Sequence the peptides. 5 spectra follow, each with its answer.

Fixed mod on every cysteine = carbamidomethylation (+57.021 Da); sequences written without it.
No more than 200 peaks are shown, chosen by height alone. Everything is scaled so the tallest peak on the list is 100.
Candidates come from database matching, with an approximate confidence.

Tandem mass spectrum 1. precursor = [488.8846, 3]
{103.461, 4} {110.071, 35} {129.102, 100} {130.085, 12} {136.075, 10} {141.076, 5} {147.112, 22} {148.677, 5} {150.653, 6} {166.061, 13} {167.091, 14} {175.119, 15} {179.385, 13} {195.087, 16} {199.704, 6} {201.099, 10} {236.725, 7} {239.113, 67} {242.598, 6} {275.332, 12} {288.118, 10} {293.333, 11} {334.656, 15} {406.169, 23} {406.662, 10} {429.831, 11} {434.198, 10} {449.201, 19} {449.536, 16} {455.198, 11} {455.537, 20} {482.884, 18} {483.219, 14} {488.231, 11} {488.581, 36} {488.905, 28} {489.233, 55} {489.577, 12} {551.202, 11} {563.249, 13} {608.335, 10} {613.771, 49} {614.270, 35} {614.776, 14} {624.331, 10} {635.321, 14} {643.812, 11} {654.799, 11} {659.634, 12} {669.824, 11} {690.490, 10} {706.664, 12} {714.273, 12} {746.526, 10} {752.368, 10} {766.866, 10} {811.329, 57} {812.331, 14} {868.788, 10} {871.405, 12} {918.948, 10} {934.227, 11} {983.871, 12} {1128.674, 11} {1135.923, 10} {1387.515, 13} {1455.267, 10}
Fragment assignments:
| m/z | ion |
|---|---|
| 147.112 | y_1 +K |
| 551.202 | y_4 +ECD |
| 714.273 | y_5 +Y |
| 811.329 | y_6 +P |
| 406.169 | y_6++ |
| 563.249 | y_9++ +GEK |
| 613.771 | y_10++ +T |
| 239.113 | b_2 +TH |
| 129.102 | y_1-H2O |
| 130.085 | y_1-NH3 |
| 449.201 | b_8-NH3++ |
| 482.884 | precursor-H2O+++ |
| 288.118 | int TGE |
| 110.071 | immonium H |
| 136.075 | immonium Y |
| 483.219 | precursor-H2O+++ M+1 |
| 614.270 | y_10++ M+1 |
| 614.776 | y_10++ M+2 |
| 812.331 | y_6 M+1 |
Match: THTGEKPYECDK (fairly high, 90%)
Calculated monoisotopic mass: 1463.6351 Da

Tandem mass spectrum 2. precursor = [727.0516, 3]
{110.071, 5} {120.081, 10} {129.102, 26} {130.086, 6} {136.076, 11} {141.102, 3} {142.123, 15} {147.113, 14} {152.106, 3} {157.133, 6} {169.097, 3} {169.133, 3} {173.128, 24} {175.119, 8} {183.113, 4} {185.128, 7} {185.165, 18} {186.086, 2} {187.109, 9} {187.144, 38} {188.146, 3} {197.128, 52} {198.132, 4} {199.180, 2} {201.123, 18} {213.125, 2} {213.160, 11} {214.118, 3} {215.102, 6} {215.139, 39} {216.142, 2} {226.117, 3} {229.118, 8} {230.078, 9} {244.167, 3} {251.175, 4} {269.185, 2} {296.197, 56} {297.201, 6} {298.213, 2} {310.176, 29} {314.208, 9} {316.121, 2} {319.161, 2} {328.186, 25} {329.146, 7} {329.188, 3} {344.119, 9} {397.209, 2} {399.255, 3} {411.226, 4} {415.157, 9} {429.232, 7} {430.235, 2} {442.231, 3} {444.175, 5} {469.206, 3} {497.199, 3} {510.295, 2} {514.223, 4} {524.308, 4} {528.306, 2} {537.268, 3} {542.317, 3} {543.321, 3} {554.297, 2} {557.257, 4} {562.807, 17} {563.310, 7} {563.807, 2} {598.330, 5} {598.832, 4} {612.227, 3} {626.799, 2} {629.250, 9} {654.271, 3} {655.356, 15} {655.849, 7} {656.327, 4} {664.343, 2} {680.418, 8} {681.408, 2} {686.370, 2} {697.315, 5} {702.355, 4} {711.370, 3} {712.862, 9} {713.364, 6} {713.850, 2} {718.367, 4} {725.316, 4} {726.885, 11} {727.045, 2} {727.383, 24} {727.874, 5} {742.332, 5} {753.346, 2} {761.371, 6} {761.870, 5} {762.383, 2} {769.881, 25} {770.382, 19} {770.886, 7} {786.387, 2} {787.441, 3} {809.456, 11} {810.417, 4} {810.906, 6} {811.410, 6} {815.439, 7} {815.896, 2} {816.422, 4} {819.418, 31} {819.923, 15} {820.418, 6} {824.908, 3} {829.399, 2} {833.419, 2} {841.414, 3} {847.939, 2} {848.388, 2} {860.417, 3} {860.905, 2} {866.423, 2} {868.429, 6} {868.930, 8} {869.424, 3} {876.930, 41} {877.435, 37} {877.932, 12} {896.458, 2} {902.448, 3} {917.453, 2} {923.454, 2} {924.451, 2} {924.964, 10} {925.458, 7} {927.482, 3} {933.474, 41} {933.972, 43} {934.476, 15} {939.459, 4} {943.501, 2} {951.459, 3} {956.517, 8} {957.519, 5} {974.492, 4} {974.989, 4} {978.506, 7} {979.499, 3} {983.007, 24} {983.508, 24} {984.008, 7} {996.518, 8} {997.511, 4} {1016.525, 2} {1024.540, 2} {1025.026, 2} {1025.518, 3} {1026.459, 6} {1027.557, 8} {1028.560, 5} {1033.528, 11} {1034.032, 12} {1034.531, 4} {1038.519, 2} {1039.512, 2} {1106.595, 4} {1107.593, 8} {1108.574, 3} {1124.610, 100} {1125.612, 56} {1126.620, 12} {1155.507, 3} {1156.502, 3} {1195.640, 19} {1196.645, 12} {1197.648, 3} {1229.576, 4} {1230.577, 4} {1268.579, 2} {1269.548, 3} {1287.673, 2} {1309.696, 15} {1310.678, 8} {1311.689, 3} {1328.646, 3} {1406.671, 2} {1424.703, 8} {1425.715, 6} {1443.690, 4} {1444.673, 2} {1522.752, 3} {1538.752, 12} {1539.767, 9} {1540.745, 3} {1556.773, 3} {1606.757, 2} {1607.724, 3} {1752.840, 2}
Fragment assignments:
| m/z | ion |
|---|---|
| 147.113 | y_1 +K |
| 310.176 | y_2 +Y |
| 524.308 | y_4 +TI |
| 680.418 | y_5 +R |
| 809.456 | y_6 +E |
| 956.517 | y_7 +F |
| 1027.557 | y_8 +A |
| 1124.610 | y_9 +P |
| 562.807 | y_9++ |
| 1195.640 | y_10 +A |
| 598.330 | y_10++ |
| 1309.696 | y_11 +N |
| 655.356 | y_11++ |
| 1424.703 | y_12 +D |
| 712.862 | y_12++ |
| 1538.752 | y_13 +N |
| 769.881 | y_13++ |
| 819.418 | y_14++ +V |
| 1752.840 | y_15 +D |
| 876.930 | y_15++ |
| 933.474 | y_16++ +L |
| 983.007 | y_17++ +V |
| 1033.528 | y_18++ +T |
| 215.139 | b_2 +IT |
| 314.208 | b_3 +V |
| 542.317 | b_5 +LD |
| 129.102 | y_1-H2O |
| 130.086 | y_1-NH3 |
| 1106.595 | y_9-H2O |
| 1107.593 | y_9-NH3 |
| 554.297 | y_9-NH3++ |
| 761.371 | y_13-NH3++ |
| 810.417 | y_14-H2O++ |
| 810.906 | y_14-NH3++ |
| 868.429 | y_15-NH3++ |
| 924.964 | y_16-NH3++ |
| 974.492 | y_17-NH3++ |
| 1024.540 | y_18-H2O++ |
| 1025.026 | y_18-NH3++ |
| 197.128 | b_2-H2O |
| 296.197 | b_3-H2O |
| 1038.519 | b_10-NH3 |
| 187.144 | a_2 |
| 141.102 | int AP-CO |
| 169.097 | int AP |
| 173.128 | int TV-CO |
| 183.113 | int TV-H2O |
| 185.165 | int VL-CO |
| 186.086 | int NA |
| 187.109 | int DV-CO |
| 201.123 | int TV |
| 213.160 | int VL |
| 214.118 | int VN |
| 215.102 | int DV |
| 229.118 | int LD |
| 230.078 | int ND |
| 328.186 | int VLD |
| 329.146 | int DVN |
| 344.119 | int NDN |
| 415.157 | int NDNA |
| 429.232 | int TVLD |
| 442.231 | int LDVN |
| 444.175 | int DVND |
| 702.355 | int PAFERT |
| 120.081 | immonium F |
| 136.076 | immonium Y |
| 188.146 | a_2 M+1 |
| 198.132 | b_2-H2O M+1 |
| 216.142 | b_2 M+1 |
| 297.201 | b_3-H2O M+1 |
| 329.188 | int VLD M+1 |
| 430.235 | int TVLD M+1 |
| 563.310 | y_9++ M+1 |
| 563.807 | y_9++ M+2 |
| 598.832 | y_10++ M+1 |
| 713.364 | y_12++ M+1 |
| 761.870 | y_13-NH3++ M+1 |
| 770.382 | y_13++ M+1 |
| 770.886 | y_13++ M+2 |
| 811.410 | y_14-NH3++ M+1 |
| 819.923 | y_14++ M+1 |
| 820.418 | y_14++ M+2 |
| 868.930 | y_15-NH3++ M+1 |
| 869.424 | y_15-NH3++ M+2 |
| 877.435 | y_15++ M+1 |
| 877.932 | y_15++ M+2 |
| 925.458 | y_16-NH3++ M+1 |
| 933.972 | y_16++ M+1 |
| 934.476 | y_16++ M+2 |
| 957.519 | y_7 M+1 |
| 974.989 | y_17-NH3++ M+1 |
| 983.508 | y_17++ M+1 |
| 984.008 | y_17++ M+2 |
| 1028.560 | y_8 M+1 |
| 1034.032 | y_18++ M+1 |
| 1034.531 | y_18++ M+2 |
| 1125.612 | y_9 M+1 |
| 1126.620 | y_9 M+2 |
| 1196.645 | y_10 M+1 |
| 1197.648 | y_10 M+2 |
| 1425.715 | y_12 M+1 |
| 1539.767 | y_13 M+1 |
Match: ITVLDVNDNAPAFERTIYK (high, 99%)
Calculated monoisotopic mass: 2178.1321 Da

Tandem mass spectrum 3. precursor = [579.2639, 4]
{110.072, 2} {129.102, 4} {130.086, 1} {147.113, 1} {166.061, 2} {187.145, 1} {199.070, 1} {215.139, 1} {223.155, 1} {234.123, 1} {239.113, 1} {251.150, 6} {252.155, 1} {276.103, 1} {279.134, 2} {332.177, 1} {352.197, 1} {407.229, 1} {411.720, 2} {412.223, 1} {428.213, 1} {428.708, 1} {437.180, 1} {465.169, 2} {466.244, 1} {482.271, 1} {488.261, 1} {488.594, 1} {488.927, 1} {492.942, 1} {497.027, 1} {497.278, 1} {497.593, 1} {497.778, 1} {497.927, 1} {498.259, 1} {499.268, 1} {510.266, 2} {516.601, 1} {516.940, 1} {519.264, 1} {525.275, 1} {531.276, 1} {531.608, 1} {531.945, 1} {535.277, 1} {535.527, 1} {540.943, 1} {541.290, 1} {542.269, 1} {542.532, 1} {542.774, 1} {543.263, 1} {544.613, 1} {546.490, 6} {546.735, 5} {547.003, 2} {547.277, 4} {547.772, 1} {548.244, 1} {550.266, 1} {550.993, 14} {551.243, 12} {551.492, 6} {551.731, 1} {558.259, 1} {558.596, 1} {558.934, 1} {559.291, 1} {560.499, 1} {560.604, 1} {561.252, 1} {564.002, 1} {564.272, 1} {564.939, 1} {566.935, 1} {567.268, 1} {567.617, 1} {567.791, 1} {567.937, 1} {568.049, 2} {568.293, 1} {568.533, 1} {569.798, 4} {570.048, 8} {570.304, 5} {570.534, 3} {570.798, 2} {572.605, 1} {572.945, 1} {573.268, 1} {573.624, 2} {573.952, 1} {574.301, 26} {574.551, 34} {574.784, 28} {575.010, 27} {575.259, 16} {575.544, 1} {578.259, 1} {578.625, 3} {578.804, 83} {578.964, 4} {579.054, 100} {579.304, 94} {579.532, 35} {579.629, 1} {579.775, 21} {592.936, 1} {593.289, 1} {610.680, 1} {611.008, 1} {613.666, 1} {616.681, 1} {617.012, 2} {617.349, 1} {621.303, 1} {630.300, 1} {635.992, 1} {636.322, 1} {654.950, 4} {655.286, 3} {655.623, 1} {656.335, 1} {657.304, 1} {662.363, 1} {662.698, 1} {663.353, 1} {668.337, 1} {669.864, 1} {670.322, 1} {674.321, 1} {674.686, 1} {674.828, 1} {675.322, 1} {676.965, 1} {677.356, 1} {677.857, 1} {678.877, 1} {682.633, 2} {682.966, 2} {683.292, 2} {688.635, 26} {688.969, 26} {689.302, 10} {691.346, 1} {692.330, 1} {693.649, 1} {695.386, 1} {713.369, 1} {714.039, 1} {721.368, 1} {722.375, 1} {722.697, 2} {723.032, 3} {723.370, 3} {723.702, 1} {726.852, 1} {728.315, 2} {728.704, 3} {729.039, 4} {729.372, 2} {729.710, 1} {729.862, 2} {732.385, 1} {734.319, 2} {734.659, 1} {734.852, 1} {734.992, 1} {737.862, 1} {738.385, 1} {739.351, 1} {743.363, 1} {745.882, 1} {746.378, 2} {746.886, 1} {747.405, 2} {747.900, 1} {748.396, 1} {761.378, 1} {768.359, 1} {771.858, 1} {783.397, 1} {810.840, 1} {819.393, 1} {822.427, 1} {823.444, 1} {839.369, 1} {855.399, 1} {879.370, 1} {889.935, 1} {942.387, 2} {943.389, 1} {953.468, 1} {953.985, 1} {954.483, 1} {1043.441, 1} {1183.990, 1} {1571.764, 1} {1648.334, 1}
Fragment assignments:
| m/z | ion |
|---|---|
| 510.266 | y_4 |
| 695.386 | y_6 +GK |
| 428.213 | y_7++ +C |
| 810.840 | y_13++ |
| 592.936 | y_14+++ +R |
| 654.950 | y_16+++ +GE |
| 688.635 | y_17+++ +T |
| 734.319 | y_18+++ +H |
| 550.993 | y_18++++ |
| 251.150 | b_2 +IH |
| 352.197 | b_3 +T |
| 542.269 | b_9++ |
| 223.155 | a_2 |
| 575.010 | precursor-NH3++++ |
| 110.072 | immonium H |
| 252.155 | b_2 M+1 |
| 542.774 | b_9++ M+1 |
| 551.243 | y_18++++ M+1 |
| 551.492 | y_18++++ M+2 |
| 575.259 | precursor-NH3++++ M+1 |
| 655.286 | y_16+++ M+1 |
| 655.623 | y_16+++ M+2 |
| 688.969 | y_17+++ M+1 |
| 689.302 | y_17+++ M+2 |
| 734.659 | y_18+++ M+1 |
| 734.992 | y_18+++ M+2 |
Match: IHTGERPYECSECGKTFSR (fairly high, 90%)
Calculated monoisotopic mass: 2313.0266 Da

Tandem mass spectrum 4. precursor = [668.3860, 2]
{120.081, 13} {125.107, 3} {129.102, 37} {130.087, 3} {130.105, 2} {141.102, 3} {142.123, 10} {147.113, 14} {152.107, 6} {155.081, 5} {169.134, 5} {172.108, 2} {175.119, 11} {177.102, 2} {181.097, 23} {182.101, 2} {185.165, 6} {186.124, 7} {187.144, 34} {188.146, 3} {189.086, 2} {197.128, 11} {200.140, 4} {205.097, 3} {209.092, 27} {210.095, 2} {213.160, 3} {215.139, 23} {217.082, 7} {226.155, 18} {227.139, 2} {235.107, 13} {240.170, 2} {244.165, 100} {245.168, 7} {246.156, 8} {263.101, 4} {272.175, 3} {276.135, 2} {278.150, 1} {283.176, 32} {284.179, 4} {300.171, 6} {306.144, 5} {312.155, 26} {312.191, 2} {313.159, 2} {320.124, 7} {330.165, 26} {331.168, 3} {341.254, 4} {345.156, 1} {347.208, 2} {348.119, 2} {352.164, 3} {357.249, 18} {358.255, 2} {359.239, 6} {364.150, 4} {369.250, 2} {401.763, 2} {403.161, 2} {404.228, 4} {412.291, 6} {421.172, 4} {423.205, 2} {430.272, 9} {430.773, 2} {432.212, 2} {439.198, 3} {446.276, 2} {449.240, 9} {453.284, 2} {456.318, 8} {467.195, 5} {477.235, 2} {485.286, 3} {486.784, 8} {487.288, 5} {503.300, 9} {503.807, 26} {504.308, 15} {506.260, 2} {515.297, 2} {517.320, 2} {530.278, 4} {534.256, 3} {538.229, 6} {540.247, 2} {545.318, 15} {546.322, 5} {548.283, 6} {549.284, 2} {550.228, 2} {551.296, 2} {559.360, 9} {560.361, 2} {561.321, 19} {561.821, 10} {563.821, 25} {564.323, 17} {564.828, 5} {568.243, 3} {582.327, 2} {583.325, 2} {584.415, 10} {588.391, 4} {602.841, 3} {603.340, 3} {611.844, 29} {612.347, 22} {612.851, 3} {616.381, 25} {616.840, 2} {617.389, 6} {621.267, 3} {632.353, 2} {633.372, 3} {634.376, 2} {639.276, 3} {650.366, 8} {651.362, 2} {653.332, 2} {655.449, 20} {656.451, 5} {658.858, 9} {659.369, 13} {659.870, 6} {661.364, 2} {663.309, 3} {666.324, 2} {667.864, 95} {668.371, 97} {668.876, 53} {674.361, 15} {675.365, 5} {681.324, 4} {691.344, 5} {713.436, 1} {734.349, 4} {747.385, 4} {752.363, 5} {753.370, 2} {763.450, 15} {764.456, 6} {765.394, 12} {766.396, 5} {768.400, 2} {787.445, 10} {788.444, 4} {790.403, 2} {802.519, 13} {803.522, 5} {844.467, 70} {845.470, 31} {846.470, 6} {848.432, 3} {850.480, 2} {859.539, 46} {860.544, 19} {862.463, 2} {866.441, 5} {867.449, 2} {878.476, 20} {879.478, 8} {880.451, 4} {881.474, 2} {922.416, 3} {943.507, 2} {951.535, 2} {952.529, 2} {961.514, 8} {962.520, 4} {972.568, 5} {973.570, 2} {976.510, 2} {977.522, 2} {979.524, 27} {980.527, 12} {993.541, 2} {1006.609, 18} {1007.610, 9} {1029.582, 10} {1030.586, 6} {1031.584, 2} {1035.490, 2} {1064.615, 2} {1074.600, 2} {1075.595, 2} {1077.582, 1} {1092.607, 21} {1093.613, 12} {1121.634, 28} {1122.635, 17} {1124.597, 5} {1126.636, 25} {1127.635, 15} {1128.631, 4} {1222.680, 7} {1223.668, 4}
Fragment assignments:
| m/z | ion |
|---|---|
| 147.113 | y_1 +K |
| 244.165 | y_2 +P |
| 357.249 | y_3 +L |
| 456.318 | y_4 +V |
| 584.415 | y_5 +K |
| 655.449 | y_6 +A |
| 802.519 | y_7 +F |
| 401.763 | y_7++ |
| 859.539 | y_8 +G |
| 430.272 | y_8++ |
| 1006.609 | y_9 +F |
| 503.807 | y_9++ |
| 1121.634 | y_10 +D |
| 561.321 | y_10++ |
| 1222.680 | y_11 +T |
| 611.844 | y_11++ |
| 215.139 | b_2 +LT |
| 330.165 | b_3 +D |
| 477.235 | b_4 +F |
| 534.256 | b_5 +G |
| 681.324 | b_6 +F |
| 752.363 | b_7 +A |
| 880.451 | b_8 +K |
| 979.524 | b_9 +V |
| 1092.607 | b_10 +L |
| 129.102 | y_1-H2O |
| 130.087 | y_1-NH3 |
| 226.155 | y_2-H2O |
| 227.139 | y_2-NH3 |
| 602.841 | y_11-H2O++ |
| 197.128 | b_2-H2O |
| 312.155 | b_3-H2O |
| 663.309 | b_6-H2O |
| 734.349 | b_7-H2O |
| 961.514 | b_9-H2O |
| 1074.600 | b_10-H2O |
| 187.144 | a_2 |
| 449.240 | a_4 |
| 506.260 | a_5 |
| 653.332 | a_6 |
| 951.535 | a_9 |
| 1064.615 | a_10 |
| 177.102 | int FG-CO |
| 185.165 | int VL-CO |
| 189.086 | int TD-CO |
| 200.140 | int AK |
| 205.097 | int FG |
| 213.160 | int VL |
| 217.082 | int TD |
| 235.107 | int DF-CO |
| 263.101 | int DF |
| 276.135 | int GFA |
| 320.124 | int DFG |
| 341.254 | int KVL |
| 347.208 | int FAK |
| 352.164 | int FGF |
| 364.150 | int TDF |
| 404.228 | int GFAK |
| 412.291 | int AKVL |
| 421.172 | int TDFG |
| 423.205 | int FGFA |
| 446.276 | int FAKV |
| 467.195 | int DFGF |
| 120.081 | immonium F |
| 130.105 | y_1-H2O M+1 |
| 188.146 | a_2 M+1 |
| 245.168 | y_2 M+1 |
| 313.159 | b_3-H2O M+1 |
| 331.168 | b_3 M+1 |
| 358.255 | y_3 M+1 |
| 430.773 | y_8++ M+1 |
| 504.308 | y_9++ M+1 |
| 561.821 | y_10++ M+1 |
| 603.340 | y_11-H2O++ M+1 |
| 612.347 | y_11++ M+1 |
| 612.851 | y_11++ M+2 |
| 656.451 | y_6 M+1 |
| 753.370 | b_7 M+1 |
| 803.522 | y_7 M+1 |
| 860.544 | y_8 M+1 |
| 962.520 | b_9-H2O M+1 |
| 980.527 | b_9 M+1 |
| 1007.610 | y_9 M+1 |
| 1075.595 | b_10-H2O M+1 |
| 1093.613 | b_10 M+1 |
| 1122.635 | y_10 M+1 |
Match: LTDFGFAKVLPK (high, 99%)
Calculated monoisotopic mass: 1334.7598 Da

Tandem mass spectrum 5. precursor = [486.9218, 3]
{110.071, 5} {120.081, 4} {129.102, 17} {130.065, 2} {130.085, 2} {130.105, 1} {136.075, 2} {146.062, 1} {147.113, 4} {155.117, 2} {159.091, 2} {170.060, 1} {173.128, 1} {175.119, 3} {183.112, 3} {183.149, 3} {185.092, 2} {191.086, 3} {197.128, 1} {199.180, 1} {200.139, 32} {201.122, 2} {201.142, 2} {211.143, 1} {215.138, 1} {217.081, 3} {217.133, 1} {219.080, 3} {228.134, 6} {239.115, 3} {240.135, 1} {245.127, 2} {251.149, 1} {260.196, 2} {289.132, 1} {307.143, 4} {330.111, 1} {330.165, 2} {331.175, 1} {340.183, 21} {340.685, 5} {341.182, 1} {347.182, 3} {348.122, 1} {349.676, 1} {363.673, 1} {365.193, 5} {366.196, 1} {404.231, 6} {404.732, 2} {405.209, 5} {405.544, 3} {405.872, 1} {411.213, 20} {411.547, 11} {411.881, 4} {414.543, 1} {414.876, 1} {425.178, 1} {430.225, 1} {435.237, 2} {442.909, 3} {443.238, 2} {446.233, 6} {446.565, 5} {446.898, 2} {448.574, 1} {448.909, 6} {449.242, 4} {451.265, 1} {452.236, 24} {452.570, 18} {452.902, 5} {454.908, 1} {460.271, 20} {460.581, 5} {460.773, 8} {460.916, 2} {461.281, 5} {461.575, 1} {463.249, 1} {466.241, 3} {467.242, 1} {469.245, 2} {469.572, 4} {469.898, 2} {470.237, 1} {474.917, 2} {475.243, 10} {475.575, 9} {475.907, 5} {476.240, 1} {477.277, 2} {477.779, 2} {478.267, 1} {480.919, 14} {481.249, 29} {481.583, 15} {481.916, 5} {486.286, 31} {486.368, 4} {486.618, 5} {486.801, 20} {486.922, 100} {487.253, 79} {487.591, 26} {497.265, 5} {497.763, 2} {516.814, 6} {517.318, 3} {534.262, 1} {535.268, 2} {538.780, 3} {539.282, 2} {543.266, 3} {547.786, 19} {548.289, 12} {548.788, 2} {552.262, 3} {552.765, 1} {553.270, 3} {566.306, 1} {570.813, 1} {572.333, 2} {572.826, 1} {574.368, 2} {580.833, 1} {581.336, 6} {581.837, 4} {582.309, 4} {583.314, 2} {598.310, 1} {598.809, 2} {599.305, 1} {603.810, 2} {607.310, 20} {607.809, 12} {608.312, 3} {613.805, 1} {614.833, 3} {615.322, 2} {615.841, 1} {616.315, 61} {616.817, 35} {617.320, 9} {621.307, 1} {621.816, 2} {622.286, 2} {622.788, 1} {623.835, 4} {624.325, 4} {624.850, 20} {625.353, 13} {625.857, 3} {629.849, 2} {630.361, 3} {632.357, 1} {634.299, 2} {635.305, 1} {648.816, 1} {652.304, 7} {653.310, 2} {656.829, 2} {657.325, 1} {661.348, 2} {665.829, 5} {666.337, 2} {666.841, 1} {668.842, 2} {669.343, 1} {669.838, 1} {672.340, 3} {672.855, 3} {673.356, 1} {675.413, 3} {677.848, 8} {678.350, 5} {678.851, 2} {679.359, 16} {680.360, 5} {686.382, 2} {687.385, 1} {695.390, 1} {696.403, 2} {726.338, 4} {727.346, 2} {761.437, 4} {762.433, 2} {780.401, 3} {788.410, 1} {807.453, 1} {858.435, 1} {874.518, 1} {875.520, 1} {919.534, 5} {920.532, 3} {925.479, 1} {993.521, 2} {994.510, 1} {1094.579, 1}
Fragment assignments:
| m/z | ion |
|---|---|
| 147.113 | y_1 +K |
| 307.143 | y_2 +C |
| 435.237 | y_3 +K |
| 582.309 | y_4 +F |
| 679.359 | y_5 +P |
| 340.183 | y_5++ |
| 807.453 | y_6 +K |
| 404.231 | y_6++ |
| 993.521 | y_8 +GE |
| 497.265 | y_8++ |
| 547.786 | y_9++ +T |
| 616.315 | y_10++ +H |
| 411.213 | y_10+++ |
| 672.855 | y_11++ +I |
| 448.909 | y_11+++ |
| 228.134 | b_2 +NI |
| 365.193 | b_3 +H |
| 466.241 | b_4 +T |
| 652.304 | b_6 +GE |
| 780.401 | b_7 +K |
| 656.829 | b_11++ |
| 129.102 | y_1-H2O |
| 130.085 | y_1-NH3 |
| 289.132 | y_2-H2O |
| 538.780 | y_9-H2O++ |
| 607.310 | y_10-H2O++ |
| 347.182 | b_3-H2O |
| 634.299 | b_6-H2O |
| 430.225 | b_8-H2O++ |
| 200.139 | a_2 |
| 480.919 | precursor-H2O+++ |
| 481.249 | precursor-NH3+++ |
| 486.922 | precursor+++ |
| 217.133 | int PF-CO |
| 239.115 | int HT |
| 245.127 | int PF |
| 251.149 | int IH |
| 425.178 | int HTGE |
| 110.071 | immonium H |
| 120.081 | immonium F |
| 130.105 | y_1-H2O M+1 |
| 201.142 | a_2 M+1 |
| 340.685 | y_5++ M+1 |
| 366.196 | b_3 M+1 |
| 404.732 | y_6++ M+1 |
| 411.547 | y_10+++ M+1 |
| 411.881 | y_10+++ M+2 |
| 449.242 | y_11+++ M+1 |
| 467.242 | b_4 M+1 |
| 481.583 | precursor-NH3+++ M+1 |
| 481.916 | precursor-NH3+++ M+2 |
| 487.253 | precursor+++ M+1 |
| 487.591 | precursor+++ M+2 |
| 497.763 | y_8++ M+1 |
| 539.282 | y_9-H2O++ M+1 |
| 548.289 | y_9++ M+1 |
| 548.788 | y_9++ M+2 |
| 583.314 | y_4 M+1 |
| 607.809 | y_10-H2O++ M+1 |
| 608.312 | y_10-H2O++ M+2 |
| 616.817 | y_10++ M+1 |
| 617.320 | y_10++ M+2 |
| 635.305 | b_6-H2O M+1 |
| 653.310 | b_6 M+1 |
| 657.325 | b_11++ M+1 |
| 673.356 | y_11++ M+1 |
| 680.360 | y_5 M+1 |
Match: NIHTGEKPFKCK (high, 99%)
Calculated monoisotopic mass: 1457.7449 Da

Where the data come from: Frag. method: HCD. Origin: chemical peptide synthesis.